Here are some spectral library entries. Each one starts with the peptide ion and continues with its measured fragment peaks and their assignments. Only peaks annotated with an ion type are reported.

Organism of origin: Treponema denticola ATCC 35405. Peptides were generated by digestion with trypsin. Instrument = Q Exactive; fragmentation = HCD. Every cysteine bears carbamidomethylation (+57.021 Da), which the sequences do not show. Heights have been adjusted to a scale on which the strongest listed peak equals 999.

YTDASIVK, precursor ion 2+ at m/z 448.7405
129.102 184 (y1-H2O)
130.086 120 (y1-NH3)
131.082 13 (internal AS-CO)
136.076 999 (imm Y)
147.113 166 (y1)
159.077 27 (internal AS)
173.129 32 (internal SI-CO)
187.072 44 (internal DA)
201.123 45 (internal SI)
217.082 36 (internal TD)
237.123 121 (a2)
246.181 140 (y2)
247.109 20 (b2-H2O)
254.149 40 (internal ASI-H2O)
256.093 70 (internal DAS-H2O)
265.119 23 (b2)
272.163 17 (internal ASI)
274.103 95 (internal DAS)
288.119 37 (internal TDA)
359.267 25 (y3)
375.152 56 (internal TDAS)
387.187 40 (internal DASI)
446.298 31 (y4)
517.336 62 (y5)
632.361 80 (y6)
733.410 60 (y7)
Reliability: 0.99

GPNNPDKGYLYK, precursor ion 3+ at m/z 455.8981
127.087 355 (a2)
129.102 842 (y1-H2O)
130.086 401 (y1-NH3)
136.076 999 (imm Y)
147.113 388 (y1)
155.082 104 (b2)
193.098 166 (internal GY-CO)
212.103 149 (internal PN)
213.087 78 (internal PD)
221.091 122 (internal GY)
229.093 48 (internal NN)
269.125 38 (b3)
292.166 45 (y2-H2O)
310.177 246 (y2)
326.144 80 (internal PNN)
334.177 94 (internal GYL)
341.181 71 (internal PDK)
366.142 44 (b4-NH3)
423.263 64 (y3)
492.267 106 (y8^2+)
643.345 137 (y5)
674.351 83 (internal PDKGYL)
771.438 76 (y6)
886.466 57 (y7)
983.516 81 (y8)
Reliability: 0.99

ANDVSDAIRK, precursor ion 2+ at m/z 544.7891
129.102 73 (y1-H2O)
130.086 14 (y1-NH3)
147.113 52 (y1)
157.133 15 (internal AI-CO)
158.093 62 (a2)
169.061 194 (b2-NH3)
185.129 14 (internal AI)
186.087 433 (b2)
187.108 197 (internal VS)
202.083 22 (internal ND-CO)
203.066 18 (internal SD)
215.103 24 (internal DV)
230.077 220 (internal ND)
274.105 86 (internal SDA)
283.104 50 (b3-H2O)
284.088 195 (b3-NH3)
286.188 66 (y2-NH3)
301.114 661 (b3)
303.213 86 (y2)
329.145 26 (internal NDV)
341.231 23 (internal AIR)
345.200 17 (y6^2+)
373.172 13 (internal VSDA)
416.298 68 (y3)
452.244 15 (y8^2+)
470.309 24 (y4-NH3)
487.335 467 (y4)
602.362 178 (y5)
671.387 59 (y6-H2O)
672.372 58 (y6-NH3)
689.394 999 (y6)
770.456 22 (y7-H2O)
788.462 271 (y7)
885.473 44 (y8-H2O)
903.492 311 (y8)
1000.510 16 (y9-NH3)
1017.540 20 (y9)
Reliability: 0.99

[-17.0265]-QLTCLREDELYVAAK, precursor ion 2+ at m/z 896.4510
129.102 457 (y1-H2O)
130.086 303 (y1-NH3)
133.043 48 (imm C(cam))
136.076 999 (imm Y)
143.082 33 (internal AA)
143.118 25 (internal VA-CO)
147.113 443 (y1)
171.113 63 (internal VA)
197.129 36 (a2)
200.140 100 (y2-H2O)
201.124 58 (y2-NH3)
218.150 401 (y2)
235.144 67 (internal YV-CO)
263.139 56 (internal YV)
289.187 373 (y3)
326.171 36 (b3)
334.176 34 (internal YVA)
388.256 127 (y4)
468.190 37 (b4-H2O)
486.201 51 (b4)
530.220 44 (internal REDE)
551.321 41 (y5)
564.753 38 (b9^2+)
599.286 35 (b5)
755.389 54 (b6)
867.410 25 (b7-NH3)
884.432 29 (b7)
999.457 260 (b8)
1100.507 52 (a9)
1128.501 652 (b9)
1213.590 97 (a10)
1241.585 714 (b10)
1376.654 288 (a11)
1404.648 602 (b11)
1475.721 251 (a12)
1503.718 133 (b12)
1546.759 148 (a13)
1574.754 129 (b13)
1617.796 110 (a14)
1645.789 59 (b14)
Reliability: 0.99